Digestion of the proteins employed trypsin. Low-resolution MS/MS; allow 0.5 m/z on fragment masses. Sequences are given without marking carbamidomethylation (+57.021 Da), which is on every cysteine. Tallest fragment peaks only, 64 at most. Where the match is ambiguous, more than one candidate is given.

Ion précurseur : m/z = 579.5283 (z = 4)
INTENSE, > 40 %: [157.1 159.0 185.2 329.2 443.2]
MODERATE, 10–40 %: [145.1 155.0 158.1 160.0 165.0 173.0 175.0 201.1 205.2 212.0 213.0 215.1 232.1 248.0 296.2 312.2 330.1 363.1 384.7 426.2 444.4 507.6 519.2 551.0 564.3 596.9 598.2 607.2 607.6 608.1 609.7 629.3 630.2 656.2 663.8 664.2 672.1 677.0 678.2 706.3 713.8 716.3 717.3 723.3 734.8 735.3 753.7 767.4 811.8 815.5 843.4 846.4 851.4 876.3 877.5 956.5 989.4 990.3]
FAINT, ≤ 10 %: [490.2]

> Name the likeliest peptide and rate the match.
LSCETHDLKEIICSWNPGR (0.99)

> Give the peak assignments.
y1 (175.0) | y2 (232.1) | y3 (329.2) | y3++ (165.0) | y4 (443.2) | y5 (629.3) | y6 (716.3) | y7 (876.3) | y8 (989.4) | b2 (201.1) | b4 (490.2) | b11++ (663.8) | y1-H2O (157.1) | y2-NH3 (215.1) | y3-NH3 (312.2) | y4-NH3 (426.2) | b10++ or y10-H2O++ (607.2) | Imm-W (159.0) | y5 isotope (630.2)

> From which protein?
Leukemia inhibitory factor receptor (Lifr, P42703), residues 334 to 352.

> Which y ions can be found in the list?
y1, y2, y3, y4, y5, y6, y7 and y8.

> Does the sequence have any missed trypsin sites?
missed=1; after K9.

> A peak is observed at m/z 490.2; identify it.
m/z 490.2 = b4; the first 4 residues (LSCE), charge 1+.